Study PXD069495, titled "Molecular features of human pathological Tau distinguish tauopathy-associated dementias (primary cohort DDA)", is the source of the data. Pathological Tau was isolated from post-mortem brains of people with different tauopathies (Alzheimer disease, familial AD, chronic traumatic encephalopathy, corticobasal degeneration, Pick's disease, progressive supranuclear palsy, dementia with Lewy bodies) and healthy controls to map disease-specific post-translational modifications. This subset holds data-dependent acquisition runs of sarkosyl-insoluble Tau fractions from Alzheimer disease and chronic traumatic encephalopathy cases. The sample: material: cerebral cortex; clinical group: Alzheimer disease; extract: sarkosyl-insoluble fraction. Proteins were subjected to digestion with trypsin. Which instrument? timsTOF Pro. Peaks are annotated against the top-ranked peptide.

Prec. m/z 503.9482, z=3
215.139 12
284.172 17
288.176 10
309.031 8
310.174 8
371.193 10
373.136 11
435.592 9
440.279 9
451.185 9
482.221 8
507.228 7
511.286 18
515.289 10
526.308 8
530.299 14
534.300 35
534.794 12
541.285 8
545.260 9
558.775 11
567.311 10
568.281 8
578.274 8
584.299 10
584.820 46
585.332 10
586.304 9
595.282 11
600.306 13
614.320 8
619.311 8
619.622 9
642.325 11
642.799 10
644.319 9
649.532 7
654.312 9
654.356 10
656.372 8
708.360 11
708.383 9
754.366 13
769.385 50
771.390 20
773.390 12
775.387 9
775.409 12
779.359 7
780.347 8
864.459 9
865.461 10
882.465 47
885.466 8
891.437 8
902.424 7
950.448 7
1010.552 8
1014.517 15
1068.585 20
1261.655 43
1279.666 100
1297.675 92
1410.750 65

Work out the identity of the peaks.
284.17 [y2+], 371.19 [int QEI], 373.14 [int DQE], 526.31 [y4+], 534.30 [y9++], 584.82 [y10++], 654.36 [y5+], 769.39 [y6+], 864.46 [y7-H2O+], 865.46 [y7-H2O+ iso1], 882.47 [y7+], 1010.55 [y8+], 1279.67 [y11-H2O+], 1297.68 [y11+], 1410.75 [y12+]

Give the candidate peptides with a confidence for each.
VIETGKIDQEIHK (0.99)

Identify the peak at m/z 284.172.
The peak at m/z 284.172 is y2+: the last 2 residues (HK), charge 1+.

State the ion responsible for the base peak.
At m/z 1279.666 the ion is y11-H2O+, which denotes the last 11 residues (ETGKIDQEIHK), charge 1+ after loss of water.

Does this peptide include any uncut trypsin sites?
1, on the C-terminal side of K6.

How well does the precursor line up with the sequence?
m/z (calc) = 503.9472; error = +1.9 ppm.